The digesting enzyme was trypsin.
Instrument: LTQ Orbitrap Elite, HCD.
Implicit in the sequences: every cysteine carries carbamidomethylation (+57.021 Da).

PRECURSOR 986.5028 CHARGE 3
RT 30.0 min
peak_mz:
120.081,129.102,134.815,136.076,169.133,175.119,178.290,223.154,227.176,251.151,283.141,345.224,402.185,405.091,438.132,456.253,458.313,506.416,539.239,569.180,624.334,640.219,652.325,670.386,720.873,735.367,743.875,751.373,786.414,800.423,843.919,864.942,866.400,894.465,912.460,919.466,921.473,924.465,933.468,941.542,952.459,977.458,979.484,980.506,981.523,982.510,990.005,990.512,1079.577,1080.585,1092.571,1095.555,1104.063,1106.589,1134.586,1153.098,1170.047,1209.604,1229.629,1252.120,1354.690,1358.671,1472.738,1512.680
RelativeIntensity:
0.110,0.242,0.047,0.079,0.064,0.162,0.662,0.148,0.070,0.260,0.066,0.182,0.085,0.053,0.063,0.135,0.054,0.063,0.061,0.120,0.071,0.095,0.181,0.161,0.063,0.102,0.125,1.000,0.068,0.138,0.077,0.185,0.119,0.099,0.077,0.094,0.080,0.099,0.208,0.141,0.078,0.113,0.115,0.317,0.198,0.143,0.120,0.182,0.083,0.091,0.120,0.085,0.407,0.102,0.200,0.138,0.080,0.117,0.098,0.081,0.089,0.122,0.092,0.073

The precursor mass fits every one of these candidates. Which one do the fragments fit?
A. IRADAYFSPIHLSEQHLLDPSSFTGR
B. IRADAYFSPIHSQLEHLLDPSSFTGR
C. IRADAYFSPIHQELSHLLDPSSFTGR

B = IRADAYFSPIHSQLEHLLDPSSFTGR. How many b and y ions does each candidate match? 16 for A, 18 for B and 15 for C.

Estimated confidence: 99%
Matched peaks:
175.119 → y1
751.373 → y7
866.400 → y8
979.484 → y9
1092.571 → y10
1229.629 → y11
843.919 → y15 2+
912.460 → y16 2+
456.253 → b4
924.465 → b8
1134.586 → b10
1358.671 → b12
743.875 → b13 2+
800.423 → b14 2+
864.942 → b15 2+
933.468 → b16 2+
990.005 → b17 2+
1104.063 → b19 2+
735.367 → b13-NH3 2+
1095.555 → b19-NH3 2+
1354.690 → b24-H2O 2+
980.506 → precursor-H2O 3+
223.154 → internal IH-CO
227.176 → internal LL
251.151 → internal IH
120.081 → imm(F)
136.076 → imm(Y)
990.512 → b17 2+ isotope